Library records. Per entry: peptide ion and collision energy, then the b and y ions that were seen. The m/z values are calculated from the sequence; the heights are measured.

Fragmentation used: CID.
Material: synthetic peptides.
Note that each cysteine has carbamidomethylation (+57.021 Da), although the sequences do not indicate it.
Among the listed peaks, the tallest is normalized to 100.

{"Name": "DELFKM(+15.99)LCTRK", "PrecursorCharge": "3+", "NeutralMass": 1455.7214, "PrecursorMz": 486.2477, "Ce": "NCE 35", "mz": [245.077,358.161,404.262,412.710,476.757,550.291,564.292,606.833,633.324,655.815,671.354,677.376,824.412], "height": [21,8,10,11,18,35,5,100,2,8,3,6,3], "annotation": ["b2","b3","y3","y6(2+)","y7(2+)","y8(2+)","y4","y9(2+)","b5","b10(2+)","y10(2+)","y5","y6"]}

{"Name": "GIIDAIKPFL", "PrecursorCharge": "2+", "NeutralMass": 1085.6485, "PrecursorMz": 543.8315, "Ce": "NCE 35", "mz": [171.113,279.170,284.197,376.223,399.224,458.779,470.261,478.284,504.318,515.321,583.345,617.402,688.439,711.440,803.466,808.493,916.550,955.561], "height": [6,3,15,82,11,71,50,4,92,1,100,67,28,40,61,1,23,16], "annotation": ["b2","y2","b3","y3","b4","y8(2+)","b5","b9(2+)","y4","y9(2+)","b6","y5","y6","b7","y7","b8","y8","b9"]}

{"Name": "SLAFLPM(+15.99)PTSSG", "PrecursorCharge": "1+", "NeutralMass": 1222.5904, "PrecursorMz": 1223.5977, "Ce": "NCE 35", "mz": [448.204,532.313,629.366,692.292,776.401,805.376,952.444,974.502,1023.482,1061.534,1148.566], "height": [14,2,4,100,15,16,10,8,11,8,17], "annotation": ["y5","b5","b6","y7","b7","y8","y9","b9","y10","b10","b11"]}

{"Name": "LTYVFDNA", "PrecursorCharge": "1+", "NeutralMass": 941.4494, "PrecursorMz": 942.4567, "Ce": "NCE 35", "mz": [378.202,466.193,477.271,565.262,624.339,728.325,739.366,829.373,853.409], "height": [9,46,33,37,40,100,87,7,88], "annotation": ["b3","y4","b4","y5","b5","y6","b6","y7","b7"]}

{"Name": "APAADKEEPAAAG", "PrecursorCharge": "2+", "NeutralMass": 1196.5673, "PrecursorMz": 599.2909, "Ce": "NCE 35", "mz": [218.114,240.134,311.171,386.203,426.198,455.219,490.738,515.246,526.256,554.293,561.775,563.772,644.289,683.336,772.384,812.378,887.411,909.431,958.448,980.468,1029.485,1051.505], "height": [1,6,7,14,6,3,15,3,100,4,91,9,2,4,3,25,5,3,4,10,6,11], "annotation": ["y3","b3","b4","y5","b5","b9(2+)","b10(2+)","y6","b11(2+)","b6","b12(2+)","y12(2+)","y7","b7","y8","b8","y9","b9","y10","b10","y11","b11"]}